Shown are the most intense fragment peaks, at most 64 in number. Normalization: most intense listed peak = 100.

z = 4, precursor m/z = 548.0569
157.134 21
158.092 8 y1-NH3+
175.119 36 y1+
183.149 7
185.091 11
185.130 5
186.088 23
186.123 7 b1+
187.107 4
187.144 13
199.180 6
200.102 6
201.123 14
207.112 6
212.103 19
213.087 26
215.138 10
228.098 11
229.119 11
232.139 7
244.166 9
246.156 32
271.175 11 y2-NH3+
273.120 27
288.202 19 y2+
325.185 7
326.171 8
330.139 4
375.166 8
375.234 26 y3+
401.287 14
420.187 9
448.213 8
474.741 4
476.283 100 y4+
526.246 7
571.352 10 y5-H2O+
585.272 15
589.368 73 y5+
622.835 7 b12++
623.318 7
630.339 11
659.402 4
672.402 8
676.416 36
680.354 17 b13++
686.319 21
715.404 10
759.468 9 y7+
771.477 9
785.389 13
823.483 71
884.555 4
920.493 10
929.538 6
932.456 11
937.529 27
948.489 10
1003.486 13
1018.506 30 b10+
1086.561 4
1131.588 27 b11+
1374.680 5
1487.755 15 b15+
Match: (cam)-KAGVDHGPQALIDAGLLTSLR
Probability: 70%
Alternative assignments: K(cam)AGVDHGPQALIDAGLLTSLR (10%)
The doubt is over which residue is modified.
Observed mass: 2188.198 Da

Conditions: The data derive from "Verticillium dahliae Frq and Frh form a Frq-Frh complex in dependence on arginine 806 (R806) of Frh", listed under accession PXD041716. The sample comes from Verticillium dahliae JR2. Digestion: trypsin. Data acquired on Q Exactive HF. The software merged each recognised isotope cluster into one peak at charge 1.